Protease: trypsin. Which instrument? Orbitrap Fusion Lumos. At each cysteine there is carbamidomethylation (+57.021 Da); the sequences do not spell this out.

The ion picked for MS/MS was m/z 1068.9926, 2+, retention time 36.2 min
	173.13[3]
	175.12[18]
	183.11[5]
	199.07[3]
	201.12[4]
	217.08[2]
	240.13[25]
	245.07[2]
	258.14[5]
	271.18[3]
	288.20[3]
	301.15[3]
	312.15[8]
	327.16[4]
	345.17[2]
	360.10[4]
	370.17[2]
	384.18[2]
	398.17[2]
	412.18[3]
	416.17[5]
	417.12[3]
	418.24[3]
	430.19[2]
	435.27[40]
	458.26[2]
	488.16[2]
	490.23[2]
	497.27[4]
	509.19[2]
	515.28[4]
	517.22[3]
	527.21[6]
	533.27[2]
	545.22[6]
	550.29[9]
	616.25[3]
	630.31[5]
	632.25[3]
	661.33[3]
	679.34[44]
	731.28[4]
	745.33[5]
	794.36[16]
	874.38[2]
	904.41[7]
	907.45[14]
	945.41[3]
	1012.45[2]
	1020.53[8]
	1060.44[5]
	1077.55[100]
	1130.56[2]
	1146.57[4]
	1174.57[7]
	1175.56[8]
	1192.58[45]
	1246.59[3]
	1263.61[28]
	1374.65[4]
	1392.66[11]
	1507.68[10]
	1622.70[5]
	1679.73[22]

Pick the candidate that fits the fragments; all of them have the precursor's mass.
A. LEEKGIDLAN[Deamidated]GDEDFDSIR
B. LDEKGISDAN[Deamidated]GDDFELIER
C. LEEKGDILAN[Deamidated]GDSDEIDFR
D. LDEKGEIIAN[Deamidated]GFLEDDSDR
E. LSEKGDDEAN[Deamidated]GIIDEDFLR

Selected: E, LSEKGDDEAN[Deamidated]GIIDEDFLR. Series b and y, matched ions: 3 for A, 2 for B, 5 for C, 2 for D and 25 for E.

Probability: 99%
Peak assignments: 173.13 (a2) | 175.12 (y1) | 183.11 (b2-H2O) | 199.07 (internal-SE-H2O) | 201.12 (b2) | 217.08 (internal-SE) | 240.13 (internal-EK-H2O) | 245.07 (internal-DE) | 258.14 (internal-EK) | 271.18 (y2-NH3) | 288.20 (y2) | 301.15 (internal-KGD) | 312.15 (b3-H2O) | 327.16 (internal-SEK-H2O) | 345.17 (internal-SEK) | 360.10 (internal-DDE) | 416.17 (internal-KGDD) | 417.12 (internal-GDDE) | 418.24 (y3-NH3) | 430.19 (internal-EKGD) | 435.27 (y3) | 458.26 (b4) | 497.27 (b5-H2O) | 515.28 (b5) | 533.27 (y4-NH3) | 550.29 (y4) | 630.31 (b6) | 661.33 (y5-H2O) | 679.34 (y5) | 745.33 (b7) | 794.36 (y6) | 874.38 (b8) | 904.41 (y16++) | 907.45 (y7) | 945.41 (b9) | 1012.45 (y18++) | 1020.53 (y8) | 1060.44 (b10) | 1077.55 (y9) | 1174.57 (y10-H2O) | 1175.56 (y10-NH3) | 1192.58 (y10) | 1246.59 (y11-NH3) | 1263.61 (y11) | 1374.65 (y12-H2O) | 1392.66 (y12) | 1507.68 (y13) | 1622.70 (y14) | 1679.73 (y15)